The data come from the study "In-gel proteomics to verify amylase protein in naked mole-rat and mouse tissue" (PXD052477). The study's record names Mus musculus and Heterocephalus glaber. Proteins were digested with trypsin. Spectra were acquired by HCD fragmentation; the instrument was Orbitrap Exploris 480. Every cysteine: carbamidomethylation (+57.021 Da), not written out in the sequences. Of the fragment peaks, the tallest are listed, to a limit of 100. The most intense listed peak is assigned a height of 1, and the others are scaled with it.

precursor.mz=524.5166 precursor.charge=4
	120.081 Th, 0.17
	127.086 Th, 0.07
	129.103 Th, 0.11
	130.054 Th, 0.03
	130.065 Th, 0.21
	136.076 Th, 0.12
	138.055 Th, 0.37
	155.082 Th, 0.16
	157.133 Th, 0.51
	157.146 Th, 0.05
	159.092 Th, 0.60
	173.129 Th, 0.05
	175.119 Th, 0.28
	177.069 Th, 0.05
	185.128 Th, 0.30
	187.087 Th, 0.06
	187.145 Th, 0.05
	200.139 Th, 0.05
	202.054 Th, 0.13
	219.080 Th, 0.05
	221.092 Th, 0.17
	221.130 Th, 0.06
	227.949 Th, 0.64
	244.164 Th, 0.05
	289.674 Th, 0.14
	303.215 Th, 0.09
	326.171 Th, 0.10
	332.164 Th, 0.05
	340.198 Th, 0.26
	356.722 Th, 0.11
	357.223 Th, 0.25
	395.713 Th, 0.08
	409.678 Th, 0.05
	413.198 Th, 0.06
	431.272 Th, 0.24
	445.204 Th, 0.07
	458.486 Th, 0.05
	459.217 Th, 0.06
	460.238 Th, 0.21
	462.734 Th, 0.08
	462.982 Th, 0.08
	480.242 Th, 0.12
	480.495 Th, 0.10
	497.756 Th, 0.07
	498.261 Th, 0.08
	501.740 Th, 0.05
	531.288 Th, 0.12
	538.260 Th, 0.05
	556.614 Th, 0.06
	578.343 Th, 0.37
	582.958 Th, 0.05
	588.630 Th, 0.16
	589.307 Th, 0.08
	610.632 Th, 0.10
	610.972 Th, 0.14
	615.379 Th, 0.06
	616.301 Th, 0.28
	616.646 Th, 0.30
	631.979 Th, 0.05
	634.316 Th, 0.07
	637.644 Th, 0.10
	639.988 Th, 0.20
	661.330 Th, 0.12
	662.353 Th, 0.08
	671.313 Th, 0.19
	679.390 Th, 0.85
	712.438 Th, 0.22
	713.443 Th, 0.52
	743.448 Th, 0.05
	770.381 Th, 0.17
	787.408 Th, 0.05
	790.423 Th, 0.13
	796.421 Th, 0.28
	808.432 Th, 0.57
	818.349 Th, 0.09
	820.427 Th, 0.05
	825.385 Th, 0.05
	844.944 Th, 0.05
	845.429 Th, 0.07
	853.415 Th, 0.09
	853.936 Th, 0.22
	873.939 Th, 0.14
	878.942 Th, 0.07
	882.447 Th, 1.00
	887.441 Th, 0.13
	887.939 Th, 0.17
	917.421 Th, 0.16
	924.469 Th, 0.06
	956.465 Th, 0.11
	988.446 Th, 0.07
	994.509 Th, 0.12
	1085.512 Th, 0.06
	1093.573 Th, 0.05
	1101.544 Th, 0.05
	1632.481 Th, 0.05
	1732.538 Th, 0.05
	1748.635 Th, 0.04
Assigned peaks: 882.447 = y15^2, 679.390 = y5, 159.092 = imm. W, 808.432 = y6, 157.133 = a2, 578.343 = y4, 185.128 = b2, 796.421 = y13^2, 175.119 = y1, 340.198 = y5^2, 431.272 = y3, 853.936 = y14^2, 120.081 = imm. F, 588.630 = y15^3, 873.939 = y15-NH3^2, 289.674 = y4^2, 790.423 = y6-H2O, 887.441 = b9, 994.509 = y7, 661.330 = y17^3, 531.288 = y13^3, 637.644 = y16^3, 303.215 = y2, 395.713 = y6-H2O^2, 498.261 = y7^2 iso1, 845.429 = y14-NH3^2, 497.756 = y7^2, 787.408 = y13-H2O^2, 1101.544 = b11, 332.164 = b3, 219.080 = AM[+15.9949] internal, 501.740 = b10^2, 1093.573 = y8
Best hit: LAM[+15.9949]GN[+0.9840]GLRGDVWETFQKR - 0.99
Chemical formula: C91H143N27O28S
Theoretical neutral mass: 2094.0317 Da
Precursor mass error: +2.7 ppm
Intensity explained: 50%
Backbone bonds with an ion: 14 of 17
Source protein: long-chain-fatty-acid--CoA ligase (Slc27a5, G5B3G7)
Residues: 405-422
Taxon: Heterocephalus glaber
Precursor neutral mass: 2094.037 Da
Residues whose order the peaks leave open: G6-G9